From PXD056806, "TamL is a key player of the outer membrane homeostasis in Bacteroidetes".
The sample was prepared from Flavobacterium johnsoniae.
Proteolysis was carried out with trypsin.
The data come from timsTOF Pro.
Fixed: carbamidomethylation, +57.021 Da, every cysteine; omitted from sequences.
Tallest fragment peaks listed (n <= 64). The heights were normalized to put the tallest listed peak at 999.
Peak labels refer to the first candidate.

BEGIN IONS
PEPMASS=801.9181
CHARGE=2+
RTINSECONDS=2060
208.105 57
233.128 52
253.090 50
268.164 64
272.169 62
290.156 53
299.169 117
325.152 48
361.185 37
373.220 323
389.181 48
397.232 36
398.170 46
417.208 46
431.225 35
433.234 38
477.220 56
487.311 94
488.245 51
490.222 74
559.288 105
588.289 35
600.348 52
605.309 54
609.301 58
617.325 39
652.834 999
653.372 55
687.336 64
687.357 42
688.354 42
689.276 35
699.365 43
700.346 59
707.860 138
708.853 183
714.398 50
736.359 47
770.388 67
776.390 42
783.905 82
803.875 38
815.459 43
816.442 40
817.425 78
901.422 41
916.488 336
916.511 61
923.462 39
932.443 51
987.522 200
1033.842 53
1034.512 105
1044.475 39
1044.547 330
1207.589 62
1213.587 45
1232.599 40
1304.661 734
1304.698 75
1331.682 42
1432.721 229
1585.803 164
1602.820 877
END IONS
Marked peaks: 373.220 y(3), 600.348 y(5), 714.398 y(6), 916.488 y(8), 987.522 y(9), 1044.547 y(10), 1304.661 y(12), 652.834 y(12)^2, 1432.721 y(13), 299.169 b(3), 559.288 b(5), 707.860 y(13)-H2O^2, 770.388 b(8)-H2O, 1213.587 b(12)-NH3, 1602.820 parent, 389.181 int. QPY
ID: VAQPYGATTNNLPTR
Confidence: 0.99
Lower-ranked matches: none
Bonds covered: 8 of 14
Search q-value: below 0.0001
Precursor neutral mass: 1601.822 Da
Order not shown by the fragments: V1-A2, P4-Y5, N11-L12, P13-R15